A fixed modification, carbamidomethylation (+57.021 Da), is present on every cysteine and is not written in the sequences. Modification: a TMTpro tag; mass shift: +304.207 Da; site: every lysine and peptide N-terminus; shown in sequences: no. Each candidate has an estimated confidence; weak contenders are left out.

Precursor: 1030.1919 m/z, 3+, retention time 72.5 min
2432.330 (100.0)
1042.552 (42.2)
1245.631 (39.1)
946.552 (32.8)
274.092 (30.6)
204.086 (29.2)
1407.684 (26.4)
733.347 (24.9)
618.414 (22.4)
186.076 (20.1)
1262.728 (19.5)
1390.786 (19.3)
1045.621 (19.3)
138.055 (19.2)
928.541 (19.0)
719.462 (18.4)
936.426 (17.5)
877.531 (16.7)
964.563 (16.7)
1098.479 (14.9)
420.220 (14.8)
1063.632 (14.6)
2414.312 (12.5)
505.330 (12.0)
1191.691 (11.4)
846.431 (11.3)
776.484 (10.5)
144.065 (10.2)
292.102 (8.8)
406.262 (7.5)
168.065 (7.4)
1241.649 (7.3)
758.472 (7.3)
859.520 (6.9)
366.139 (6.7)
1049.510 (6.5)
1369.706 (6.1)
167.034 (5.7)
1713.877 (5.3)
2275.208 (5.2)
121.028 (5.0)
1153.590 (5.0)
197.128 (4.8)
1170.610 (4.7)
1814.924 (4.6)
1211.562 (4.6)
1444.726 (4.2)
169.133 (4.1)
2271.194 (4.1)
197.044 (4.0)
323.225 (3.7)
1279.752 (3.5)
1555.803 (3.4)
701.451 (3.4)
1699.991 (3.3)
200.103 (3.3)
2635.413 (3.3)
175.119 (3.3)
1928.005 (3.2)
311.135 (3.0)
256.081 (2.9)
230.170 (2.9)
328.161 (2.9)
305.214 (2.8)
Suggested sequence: TVLTGTSVQAQPVLPTDSASR, carrying O-linked sugar of composition HexNAc1Hex1NeuAc1 (+656.228 Da) at an undetermined site
Est. probability: 0.90
Runners-up: n/a
Observed mass: 3087.554 Da
Ion assignments: Y0 (2432.330), y10 (1042.552), b7-H2O (946.552), ox NeuAc-H2O (274.092), ox HexNAc (204.086), y7 (733.347), b3 (618.414), ox HexNAc-H2O (186.076), b10 (1262.728), b11 (1390.786), b8-H2O (1045.621), ox HexNAc fragment (138.055), b4 (719.462), b6 (877.531), b7 (964.563), y4 (420.220), b8 (1063.632), b2 (505.330), b9 (1191.691), y8 (846.431), b5 (776.484), ox HexNAc fragment (144.065), ox NeuAc (292.102), b1 (406.262), ox HexNAc-2H2O (168.065), y12 (1241.649), b5-H2O (758.472), b6-H2O (859.520), ox HexHexNAc (366.139), y13 (1369.706), y17 (1713.877), y11-NH3 (1153.590), internal PV (197.128), y11 (1170.610), y18 (1814.924), internal PV-CO (169.133), y15 (1555.803), b4-H2O (701.451), b14 (1699.991), internal QA (200.103), Y1 (2635.413), y1 (175.119), y19 (1928.005), internal QAQ (328.161), tag ion (305.214)

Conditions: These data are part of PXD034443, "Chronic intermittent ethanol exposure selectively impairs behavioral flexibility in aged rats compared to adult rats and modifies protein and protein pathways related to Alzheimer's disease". The origin of the sample is Rattus norvegicus. Sample conditions: material: hippocampus; time: aged (70 weeks old at start); tmt mix: ethanol gavage and water gavage rats; fraction: 24. Protein digestion was performed with trypsin. Acquisition instrument: Q Exactive HF.